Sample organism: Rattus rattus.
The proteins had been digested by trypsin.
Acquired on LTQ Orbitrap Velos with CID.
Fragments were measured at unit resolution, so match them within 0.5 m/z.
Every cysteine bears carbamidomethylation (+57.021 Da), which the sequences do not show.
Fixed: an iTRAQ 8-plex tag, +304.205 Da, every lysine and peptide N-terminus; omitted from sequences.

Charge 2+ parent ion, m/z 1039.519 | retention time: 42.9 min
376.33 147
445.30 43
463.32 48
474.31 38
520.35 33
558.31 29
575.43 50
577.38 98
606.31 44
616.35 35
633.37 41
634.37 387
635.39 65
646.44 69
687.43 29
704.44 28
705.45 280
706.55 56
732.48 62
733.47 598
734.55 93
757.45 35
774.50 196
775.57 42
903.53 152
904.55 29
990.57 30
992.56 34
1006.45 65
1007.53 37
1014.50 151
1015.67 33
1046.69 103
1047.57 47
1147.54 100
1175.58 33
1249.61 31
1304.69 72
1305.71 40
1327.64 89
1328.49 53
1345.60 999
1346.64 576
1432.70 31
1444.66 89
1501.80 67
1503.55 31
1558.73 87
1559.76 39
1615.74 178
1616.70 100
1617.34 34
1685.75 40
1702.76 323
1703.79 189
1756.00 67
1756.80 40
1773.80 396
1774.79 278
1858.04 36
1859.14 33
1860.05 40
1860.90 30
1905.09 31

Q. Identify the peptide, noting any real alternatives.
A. ASGGGVPTDEEQATGLER
Estimated confidence: 99%

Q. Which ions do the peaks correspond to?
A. 376.33 b1 | 445.30 b2-18 | 463.32 b2 | 474.31 y4 | 520.35 b3 | 558.31 y5-17 | 575.43 y5 | 577.38 b4 | 606.31 a5 | 616.35 b5-18 | 634.37 b5 | 635.39 b5 iso1 | 646.44 y6 | 705.45 a6 | 733.47 b6 | 734.55 b6 iso1 | 757.45 y7-17 | 774.50 y7 | 775.57 y7 iso1 | 903.53 y8 | 904.55 y8 iso1 | 1014.50 y9-18 | 1015.67 y9-18 iso1 | 1046.69 b9 | 1047.57 b9 iso1 | 1147.54 y10 | 1175.58 b10 | 1304.69 b11 | 1305.71 b11 iso1 | 1327.64 y12-18 | 1328.49 y12-18 iso1 | 1345.60 y12 | 1346.64 y12 iso1 | 1432.70 b12 | 1444.66 y13 | 1501.80 y14 | 1558.73 y15 | 1559.76 y15 iso1 | 1615.74 y16 | 1616.70 y16 iso1 | 1685.75 y17-17 | 1702.76 y17 | 1703.79 y17 iso1

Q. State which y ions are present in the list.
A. y4, y5, y6, y7, y8, y10, y12, y13, y14, y15, y16 and y17.